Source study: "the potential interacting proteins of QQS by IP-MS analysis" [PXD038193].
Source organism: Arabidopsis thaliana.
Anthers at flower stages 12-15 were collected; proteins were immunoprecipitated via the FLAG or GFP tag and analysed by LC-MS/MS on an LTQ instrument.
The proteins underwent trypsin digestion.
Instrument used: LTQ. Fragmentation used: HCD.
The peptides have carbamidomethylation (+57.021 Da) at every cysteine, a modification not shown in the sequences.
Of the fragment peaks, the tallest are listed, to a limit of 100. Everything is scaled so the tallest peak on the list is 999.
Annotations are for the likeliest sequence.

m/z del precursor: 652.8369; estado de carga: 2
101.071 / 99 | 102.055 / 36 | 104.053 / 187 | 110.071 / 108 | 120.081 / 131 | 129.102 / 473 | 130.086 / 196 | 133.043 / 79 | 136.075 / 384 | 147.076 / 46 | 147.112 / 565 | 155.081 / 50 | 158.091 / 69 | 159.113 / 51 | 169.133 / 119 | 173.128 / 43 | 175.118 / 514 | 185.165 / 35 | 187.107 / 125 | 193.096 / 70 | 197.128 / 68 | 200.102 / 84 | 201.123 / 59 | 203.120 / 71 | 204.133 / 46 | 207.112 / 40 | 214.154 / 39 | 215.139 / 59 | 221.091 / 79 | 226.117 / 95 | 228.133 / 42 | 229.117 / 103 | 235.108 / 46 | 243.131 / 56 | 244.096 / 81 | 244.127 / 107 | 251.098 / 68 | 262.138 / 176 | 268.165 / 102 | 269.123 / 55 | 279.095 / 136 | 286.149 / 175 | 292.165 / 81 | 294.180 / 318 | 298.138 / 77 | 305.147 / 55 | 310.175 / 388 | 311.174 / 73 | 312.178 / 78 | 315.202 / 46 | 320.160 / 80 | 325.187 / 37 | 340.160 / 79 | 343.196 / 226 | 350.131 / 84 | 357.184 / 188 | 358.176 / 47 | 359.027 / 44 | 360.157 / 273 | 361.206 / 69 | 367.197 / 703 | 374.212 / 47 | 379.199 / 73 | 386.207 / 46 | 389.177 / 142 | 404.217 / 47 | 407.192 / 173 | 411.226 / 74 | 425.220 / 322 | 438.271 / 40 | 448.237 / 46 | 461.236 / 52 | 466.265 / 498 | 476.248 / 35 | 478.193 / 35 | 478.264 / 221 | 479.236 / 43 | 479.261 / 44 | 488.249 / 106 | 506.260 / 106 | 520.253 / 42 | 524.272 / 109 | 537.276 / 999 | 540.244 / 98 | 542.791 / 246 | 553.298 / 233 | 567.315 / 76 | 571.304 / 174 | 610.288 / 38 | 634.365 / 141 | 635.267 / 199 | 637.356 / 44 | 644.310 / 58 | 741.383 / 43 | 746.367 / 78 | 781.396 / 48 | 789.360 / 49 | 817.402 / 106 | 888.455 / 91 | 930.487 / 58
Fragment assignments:
  110.071 imm H
  129.102 y1-H2O
  130.086 y1-NH3
  136.075 imm Y
  147.112 y1
  193.096 a2
  221.091 b2
  244.127 y2-H2O
  262.138 y2
  310.175 y5-H2O++
  343.196 y3-H2O
  361.206 y3
  379.199 y6-NH3++
  506.260 y4-H2O
  524.272 y4
  542.791 y9++
  571.304 y10++
  637.356 y5
  781.396 b7
  888.455 y7
Peptide: YGPVNHIYVDK
Match confidence: 0.99
Modifications: none
Mass error: +2.4 ppm
Bonds covered: 8 of 10
Observed mass: 1303.659 Da
Order not shown by the fragments: P3-V4, N5-H6